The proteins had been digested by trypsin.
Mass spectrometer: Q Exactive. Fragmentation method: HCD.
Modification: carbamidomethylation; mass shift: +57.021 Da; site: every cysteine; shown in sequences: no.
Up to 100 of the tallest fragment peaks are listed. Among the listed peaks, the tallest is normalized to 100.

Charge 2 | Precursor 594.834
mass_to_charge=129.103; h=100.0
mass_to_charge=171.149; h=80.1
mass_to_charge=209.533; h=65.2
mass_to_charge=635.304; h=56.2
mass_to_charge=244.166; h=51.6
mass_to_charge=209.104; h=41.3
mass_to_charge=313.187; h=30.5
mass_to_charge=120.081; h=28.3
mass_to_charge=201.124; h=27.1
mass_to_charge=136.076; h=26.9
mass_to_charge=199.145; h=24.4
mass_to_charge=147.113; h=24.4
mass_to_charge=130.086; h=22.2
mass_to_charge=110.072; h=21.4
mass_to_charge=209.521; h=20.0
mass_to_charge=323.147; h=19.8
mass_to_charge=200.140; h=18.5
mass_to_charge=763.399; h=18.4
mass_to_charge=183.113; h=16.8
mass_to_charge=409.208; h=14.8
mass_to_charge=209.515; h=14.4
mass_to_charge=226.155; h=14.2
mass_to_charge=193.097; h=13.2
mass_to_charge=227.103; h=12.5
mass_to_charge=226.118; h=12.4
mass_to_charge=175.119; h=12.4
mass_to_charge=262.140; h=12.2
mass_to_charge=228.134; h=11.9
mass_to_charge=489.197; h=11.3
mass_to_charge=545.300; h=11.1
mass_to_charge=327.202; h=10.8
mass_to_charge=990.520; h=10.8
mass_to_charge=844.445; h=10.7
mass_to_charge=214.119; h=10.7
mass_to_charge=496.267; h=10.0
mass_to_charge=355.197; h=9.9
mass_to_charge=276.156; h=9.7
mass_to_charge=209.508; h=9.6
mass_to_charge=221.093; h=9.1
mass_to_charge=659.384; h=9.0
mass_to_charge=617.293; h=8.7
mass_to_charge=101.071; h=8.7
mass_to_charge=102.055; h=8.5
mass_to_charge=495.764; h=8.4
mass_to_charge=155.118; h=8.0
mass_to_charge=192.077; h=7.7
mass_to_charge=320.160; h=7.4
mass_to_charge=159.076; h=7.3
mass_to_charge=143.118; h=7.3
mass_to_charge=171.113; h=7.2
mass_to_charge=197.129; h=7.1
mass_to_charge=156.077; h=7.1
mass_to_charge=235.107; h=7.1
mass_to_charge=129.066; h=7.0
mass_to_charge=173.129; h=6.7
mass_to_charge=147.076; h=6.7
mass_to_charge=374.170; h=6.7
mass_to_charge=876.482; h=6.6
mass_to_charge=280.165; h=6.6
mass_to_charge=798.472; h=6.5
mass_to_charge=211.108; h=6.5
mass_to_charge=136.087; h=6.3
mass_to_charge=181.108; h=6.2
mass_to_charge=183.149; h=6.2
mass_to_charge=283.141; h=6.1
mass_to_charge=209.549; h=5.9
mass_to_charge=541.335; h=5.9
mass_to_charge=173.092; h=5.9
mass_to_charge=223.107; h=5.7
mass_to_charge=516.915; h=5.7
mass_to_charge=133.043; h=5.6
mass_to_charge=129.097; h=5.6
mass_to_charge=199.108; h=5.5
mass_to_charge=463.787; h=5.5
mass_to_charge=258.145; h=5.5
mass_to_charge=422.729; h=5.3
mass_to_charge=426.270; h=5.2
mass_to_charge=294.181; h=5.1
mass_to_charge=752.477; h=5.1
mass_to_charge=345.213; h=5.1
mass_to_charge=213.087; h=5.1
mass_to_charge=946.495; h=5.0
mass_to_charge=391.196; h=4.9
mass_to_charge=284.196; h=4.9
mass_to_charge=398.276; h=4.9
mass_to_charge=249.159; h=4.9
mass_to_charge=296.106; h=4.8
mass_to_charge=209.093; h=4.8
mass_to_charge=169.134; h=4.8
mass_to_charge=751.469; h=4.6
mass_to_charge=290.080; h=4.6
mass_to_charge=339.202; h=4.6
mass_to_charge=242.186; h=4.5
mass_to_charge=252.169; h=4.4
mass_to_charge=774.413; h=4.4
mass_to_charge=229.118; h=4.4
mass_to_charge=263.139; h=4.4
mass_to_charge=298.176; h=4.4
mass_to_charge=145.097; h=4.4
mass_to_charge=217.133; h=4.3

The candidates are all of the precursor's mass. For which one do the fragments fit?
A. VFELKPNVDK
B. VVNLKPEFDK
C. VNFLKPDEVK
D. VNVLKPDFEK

B.

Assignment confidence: confident
Identified fragments: y1-H2O = 129.10, a2 = 171.15, y5 = 635.30, b3 = 313.19, imm F = 120.08, b2 = 199.15, y1 = 147.11, y1-NH3 = 130.09, y6 = 763.40, y3 = 409.21, y2 = 262.14, int. PEFD = 489.20, y9^2 = 545.30, int. VNL = 327.20, y8 = 990.52, y8^2 M+1 = 496.27, int. KPE = 355.20, y5-H2O = 617.29, imm E = 102.06, y8^2 = 495.76, int. PEF = 374.17, y7 = 876.48, b4 = 426.27, y3-H2O = 391.20, a4 = 398.28
Probable second peptide in the scan: AHNIPLPVTPK, 2+, precursor 593.85. Ions: b2 = 209.10, y2 = 244.17, b3 = 323.15, y3 = 345.21, y5 = 541.34, y7 = 751.47